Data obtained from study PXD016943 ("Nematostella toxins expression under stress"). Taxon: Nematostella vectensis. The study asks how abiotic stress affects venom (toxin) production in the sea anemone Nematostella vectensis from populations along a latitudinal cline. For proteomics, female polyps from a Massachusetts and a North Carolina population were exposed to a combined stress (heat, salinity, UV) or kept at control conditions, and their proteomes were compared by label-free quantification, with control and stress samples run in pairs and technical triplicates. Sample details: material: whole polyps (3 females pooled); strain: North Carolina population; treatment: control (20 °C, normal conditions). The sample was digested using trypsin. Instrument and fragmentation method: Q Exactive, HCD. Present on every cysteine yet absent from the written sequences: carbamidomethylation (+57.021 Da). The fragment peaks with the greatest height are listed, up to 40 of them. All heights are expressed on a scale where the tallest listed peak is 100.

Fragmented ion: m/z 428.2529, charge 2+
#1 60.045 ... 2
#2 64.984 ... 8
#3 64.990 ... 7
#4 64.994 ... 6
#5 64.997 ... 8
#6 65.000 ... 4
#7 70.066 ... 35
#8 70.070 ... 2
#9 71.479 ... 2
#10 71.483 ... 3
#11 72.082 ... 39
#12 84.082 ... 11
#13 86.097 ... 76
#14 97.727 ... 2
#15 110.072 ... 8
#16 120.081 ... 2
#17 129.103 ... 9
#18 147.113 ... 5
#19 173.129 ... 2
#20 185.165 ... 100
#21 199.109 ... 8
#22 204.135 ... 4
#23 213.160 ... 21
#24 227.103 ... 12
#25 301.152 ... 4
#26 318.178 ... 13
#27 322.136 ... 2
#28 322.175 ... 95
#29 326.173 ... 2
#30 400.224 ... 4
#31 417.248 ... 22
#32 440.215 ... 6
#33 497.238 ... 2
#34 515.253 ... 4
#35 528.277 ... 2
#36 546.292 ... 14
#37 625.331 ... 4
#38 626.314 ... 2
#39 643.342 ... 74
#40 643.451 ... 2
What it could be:
1. VIPEVNGK 99%
Calculated mass: 854.4862 Da
Error: +5.9 ppm
Bond coverage: 6 of 7
Protein: Glyceraldehyde-3-phosphate dehydrogenase (NEMVEDRAFT_v1g243086, A7S5Y2)
Species: Nematostella vectensis
Precursor neutral mass: 854.491 Da
Explained peaks: y1 +K = 147.113, y2 +G = 204.135, y3 +N = 318.178, y4 +V = 417.248, y5 +E = 546.292, y6 +P = 643.342, y6^2 = 322.175, b2 +VI = 213.160, y1-H2O = 129.103, y3-NH3 = 301.152, y4-NH3 = 400.224, y5-H2O = 528.277, y6-H2O = 625.331, y6-NH3 = 626.314, a2 = 185.165, internal PE-CO = 199.109, internal PE = 227.103, internal PEV = 326.173, internal PEVN = 440.215, internal PEVNG = 497.238, imm. P = 70.066, imm. V = 72.082, imm. K-NH3 = 84.082, imm. L/I = 86.097